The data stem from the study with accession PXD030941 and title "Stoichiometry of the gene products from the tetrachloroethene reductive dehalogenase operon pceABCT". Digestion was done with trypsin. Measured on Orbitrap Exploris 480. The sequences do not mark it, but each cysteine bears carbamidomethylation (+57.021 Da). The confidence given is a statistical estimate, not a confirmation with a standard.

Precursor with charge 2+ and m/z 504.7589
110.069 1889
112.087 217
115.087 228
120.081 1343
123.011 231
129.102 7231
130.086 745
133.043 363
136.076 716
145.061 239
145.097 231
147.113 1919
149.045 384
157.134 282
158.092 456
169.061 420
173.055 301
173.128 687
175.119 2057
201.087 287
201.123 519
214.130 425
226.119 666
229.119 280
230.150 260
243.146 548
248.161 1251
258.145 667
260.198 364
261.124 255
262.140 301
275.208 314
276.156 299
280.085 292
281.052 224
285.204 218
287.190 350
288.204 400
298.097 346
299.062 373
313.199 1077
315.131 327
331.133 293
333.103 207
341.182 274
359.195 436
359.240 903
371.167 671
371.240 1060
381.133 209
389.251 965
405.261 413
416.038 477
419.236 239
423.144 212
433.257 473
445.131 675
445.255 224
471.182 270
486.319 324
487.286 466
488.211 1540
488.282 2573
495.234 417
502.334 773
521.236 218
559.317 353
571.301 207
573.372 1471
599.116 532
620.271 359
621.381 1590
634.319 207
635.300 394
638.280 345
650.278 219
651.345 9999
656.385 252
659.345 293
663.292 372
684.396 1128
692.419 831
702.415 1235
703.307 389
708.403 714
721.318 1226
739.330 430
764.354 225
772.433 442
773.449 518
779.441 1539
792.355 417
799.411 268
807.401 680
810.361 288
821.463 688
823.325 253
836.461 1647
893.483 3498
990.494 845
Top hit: DGGKYEAIR
Est. probability: 99%
Molecular formula: C43H69N13O15 | Calculated monoisotopic mass: 1007.5036 Da | Mass error: -0.4 ppm | Order not shown by the fragments: none
Explained peaks: R-NH3 immonium = 112.087, Y immonium = 136.076, a2 = 145.061, y1-NH3 = 158.092, b2 = 173.055, y1 = 175.119, internal-GGK = 243.146, b5^2+ = 261.124, y2 = 288.204, y3 = 359.240, y4 = 488.282, b5 = 521.236, y5-NH3 = 634.319, b6 = 650.278, y5 = 651.345, b7-H2O = 703.307, b7 = 721.318, y6 = 779.441, y7 = 836.461, y8 = 893.483